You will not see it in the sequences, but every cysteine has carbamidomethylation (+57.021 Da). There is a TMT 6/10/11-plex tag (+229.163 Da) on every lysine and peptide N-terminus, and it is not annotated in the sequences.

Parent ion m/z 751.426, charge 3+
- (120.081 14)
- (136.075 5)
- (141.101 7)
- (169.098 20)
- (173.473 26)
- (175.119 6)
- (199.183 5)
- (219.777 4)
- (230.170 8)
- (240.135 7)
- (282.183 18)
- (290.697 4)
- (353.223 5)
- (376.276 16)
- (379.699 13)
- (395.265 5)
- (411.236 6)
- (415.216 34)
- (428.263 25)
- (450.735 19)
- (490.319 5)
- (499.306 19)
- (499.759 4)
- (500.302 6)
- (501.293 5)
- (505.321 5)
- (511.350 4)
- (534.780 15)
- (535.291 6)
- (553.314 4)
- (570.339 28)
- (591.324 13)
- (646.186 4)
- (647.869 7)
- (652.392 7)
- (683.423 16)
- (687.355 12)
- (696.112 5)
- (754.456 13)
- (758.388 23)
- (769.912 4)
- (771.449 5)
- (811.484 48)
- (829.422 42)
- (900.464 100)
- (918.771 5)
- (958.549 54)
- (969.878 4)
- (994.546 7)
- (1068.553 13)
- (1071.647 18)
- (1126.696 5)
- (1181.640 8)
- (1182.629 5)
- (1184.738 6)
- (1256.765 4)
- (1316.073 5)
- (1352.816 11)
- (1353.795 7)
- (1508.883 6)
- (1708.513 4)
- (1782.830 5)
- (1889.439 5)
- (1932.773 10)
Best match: AAEADAAAPALIFGALAAPGVR
Chance of being right: 99%
Not ruled out: none
Modifications: only the fixed ones; Calculated monoisotopic mass: 2251.2528 Da; Explained intensity: 65%; Cleavages seen: 15 of 21; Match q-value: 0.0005; Protein's organism: Chlamydomonas reinhardtii; Neutral mass: 2251.256 Da; Residues whose order the peaks leave open: A1-E3, A4-D5, P9-A10, P19-V21
Fragment matches:
* 900.464 = b8
* 958.549 = y10
* 811.484 = y9
* 829.422 = b7
* 570.339 = y6
* 428.263 = y4
* 758.388 = b6
* 169.098 = int(AP)
* 499.306 = y5
* 1071.647 = y11
* 282.183 = int(PAL)
* 683.423 = y7
* 120.081 = imm F
* 1068.553 = b10
* 754.456 = y8
* 687.355 = b5
* 1352.816 = y14
* 1181.640 = b11
* 230.170 = whole tag
* 240.135 = int(AAP)
* 141.101 = int(AP-CO)
* 411.236 = y4-NH3
* 1184.738 = y12
* 175.119 = y1
* 501.293 = b3
* 395.265 = int(PALI)
* 553.314 = y6-NH3

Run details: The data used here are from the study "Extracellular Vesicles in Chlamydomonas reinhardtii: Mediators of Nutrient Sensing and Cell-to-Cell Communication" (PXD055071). Species sampled: Chlamydomonas reinhardtii. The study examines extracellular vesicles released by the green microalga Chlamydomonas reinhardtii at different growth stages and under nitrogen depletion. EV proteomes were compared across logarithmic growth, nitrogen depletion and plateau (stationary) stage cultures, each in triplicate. Conditions of this sample: material: extracellular vesicles from culture medium. Cleavage enzyme: trypsin. How were the spectra acquired? On Orbitrap Fusion, using HCD.